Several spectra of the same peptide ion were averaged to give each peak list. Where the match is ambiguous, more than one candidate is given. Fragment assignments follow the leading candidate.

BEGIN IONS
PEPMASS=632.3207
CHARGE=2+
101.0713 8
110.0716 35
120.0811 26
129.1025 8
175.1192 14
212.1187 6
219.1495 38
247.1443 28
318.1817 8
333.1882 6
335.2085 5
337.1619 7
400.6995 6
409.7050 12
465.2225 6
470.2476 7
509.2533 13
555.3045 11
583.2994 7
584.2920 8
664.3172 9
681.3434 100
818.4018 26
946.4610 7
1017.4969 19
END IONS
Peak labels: {"y6": 681.3434, "a2": 219.1495, "Imm-H": 110.0716, "b2": 247.1443, "y7": 818.4018, "Imm-F": 120.0811, "y9": 1017.4969, "y1": 175.1192, "y9²⁺": 509.2533, "y7²⁺": 409.7050, "a5": 555.3045, "y6-NH3": 664.3172, "Imm-Q": 101.0713, "b3": 318.1817, "y5": 584.2920, "b5": 583.2994, "internal AQH": 337.1619, "y4": 470.2476, "y8": 946.4610, "y3": 333.1882, "y7-H2O²⁺": 400.6995, "y8-NH3²⁺": 465.2225}
Proposed sequence: FVAQHPNHTGR (0.99)
Modified residues: none
Calculated mass: 1262.6269 Da
Share of listed intensity explained: 95%
Protein: Succinyl-diaminopimelate desuccinylase (dapE, P0AED7)
Organism: Escherichia coli

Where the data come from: Origin (species): Escherichia coli. The experiment used HCD for fragmentation.